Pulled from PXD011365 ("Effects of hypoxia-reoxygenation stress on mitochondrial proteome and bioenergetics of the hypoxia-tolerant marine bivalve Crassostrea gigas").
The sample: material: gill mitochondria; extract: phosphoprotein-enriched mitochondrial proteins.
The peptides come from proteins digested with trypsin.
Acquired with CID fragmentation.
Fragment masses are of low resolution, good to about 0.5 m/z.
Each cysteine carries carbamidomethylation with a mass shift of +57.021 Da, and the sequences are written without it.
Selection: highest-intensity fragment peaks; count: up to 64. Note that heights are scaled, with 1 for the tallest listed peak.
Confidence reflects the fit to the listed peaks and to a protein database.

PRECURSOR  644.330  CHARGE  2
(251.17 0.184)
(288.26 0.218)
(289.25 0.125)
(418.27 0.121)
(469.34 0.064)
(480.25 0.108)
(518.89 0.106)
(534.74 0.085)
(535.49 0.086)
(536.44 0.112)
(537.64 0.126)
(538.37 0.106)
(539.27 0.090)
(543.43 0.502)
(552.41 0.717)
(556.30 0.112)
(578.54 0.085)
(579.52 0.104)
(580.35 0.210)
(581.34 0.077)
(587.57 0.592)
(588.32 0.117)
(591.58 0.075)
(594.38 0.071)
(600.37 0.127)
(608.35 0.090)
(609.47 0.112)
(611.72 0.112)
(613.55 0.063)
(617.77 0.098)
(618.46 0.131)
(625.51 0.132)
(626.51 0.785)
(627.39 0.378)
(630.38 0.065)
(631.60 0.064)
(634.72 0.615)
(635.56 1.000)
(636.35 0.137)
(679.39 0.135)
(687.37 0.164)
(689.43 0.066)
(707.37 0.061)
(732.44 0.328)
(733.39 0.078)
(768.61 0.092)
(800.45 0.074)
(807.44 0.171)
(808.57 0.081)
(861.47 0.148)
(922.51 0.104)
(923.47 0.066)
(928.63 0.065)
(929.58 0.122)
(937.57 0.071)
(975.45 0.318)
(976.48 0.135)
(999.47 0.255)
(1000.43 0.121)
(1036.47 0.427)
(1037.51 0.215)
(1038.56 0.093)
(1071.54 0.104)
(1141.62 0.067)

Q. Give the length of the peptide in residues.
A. A total of 12 residues.

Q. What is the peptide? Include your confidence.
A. LAQNENSLEAAK - very high, 99%

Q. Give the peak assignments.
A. 289.25 y3 | 418.27 y4 | 538.37 b5-H2O | 543.43 y10-H2O++ | 552.41 y10++ | 556.30 b5 | 600.37 y6-H2O | 618.46 y6 | 635.56 prec-H2O++ | 732.44 y7 | 733.39 y7 isotope | 861.47 y8 | 975.45 y9 | 976.48 y9 isotope | 999.47 b9 | 1000.43 b9 isotope | 1141.62 b11

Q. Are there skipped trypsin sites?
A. None.